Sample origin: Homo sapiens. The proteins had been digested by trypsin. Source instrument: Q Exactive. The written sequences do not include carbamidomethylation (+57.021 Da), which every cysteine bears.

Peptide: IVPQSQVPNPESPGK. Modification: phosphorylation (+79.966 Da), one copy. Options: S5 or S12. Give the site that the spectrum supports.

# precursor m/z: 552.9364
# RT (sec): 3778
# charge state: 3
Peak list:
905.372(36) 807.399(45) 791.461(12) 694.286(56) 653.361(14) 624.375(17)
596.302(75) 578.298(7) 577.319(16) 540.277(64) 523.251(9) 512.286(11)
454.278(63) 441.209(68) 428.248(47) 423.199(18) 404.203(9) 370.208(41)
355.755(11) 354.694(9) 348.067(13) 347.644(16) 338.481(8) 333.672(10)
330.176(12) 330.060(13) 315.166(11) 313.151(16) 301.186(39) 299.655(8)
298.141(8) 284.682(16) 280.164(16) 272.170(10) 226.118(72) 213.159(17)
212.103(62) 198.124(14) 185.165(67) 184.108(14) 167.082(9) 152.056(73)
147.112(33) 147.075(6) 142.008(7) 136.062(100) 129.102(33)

Modification site S12, peptide IVPQSQVPNPES[Phospho]PGK. It is S12, and not S5, that fits y(6)^2+ at 347.644, y(6) at 694.286 and y(8) at 905.372.

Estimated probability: 0.99
Marked peaks: y(6)-H3PO4 596.302, int. PQSQ 441.209, a(2) 185.165, int. PQSQV 540.277, y(6) 694.286, y(8)-H3PO4 807.399, y(4)-H3PO4 370.208, y(3) 301.186, y(8) 905.372, y(1) 147.112, y(1)-H2O 129.102, b(2) 213.159, int. PQS 313.151, y(6)^2+ 347.644, b(6) 653.361, int. SQV 315.166, y(8)-H3PO4^2+ 404.203